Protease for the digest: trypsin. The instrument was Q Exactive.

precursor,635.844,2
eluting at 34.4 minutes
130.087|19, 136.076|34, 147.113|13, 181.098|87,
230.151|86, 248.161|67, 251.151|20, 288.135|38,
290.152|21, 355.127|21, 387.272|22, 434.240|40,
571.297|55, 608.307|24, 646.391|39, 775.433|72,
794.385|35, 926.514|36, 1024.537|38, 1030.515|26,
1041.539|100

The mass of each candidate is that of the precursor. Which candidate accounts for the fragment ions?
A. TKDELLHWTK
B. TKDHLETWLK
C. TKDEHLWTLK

A: TKDELLHWTK.

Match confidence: 99%
What each peak is: y1 147.11 | y2 248.16 | y3 434.24 | y4 571.30 | y7 926.51 | y8 1041.54 | b2 230.15 | y1-17 130.09 | int LH 251.15 | int WT 288.14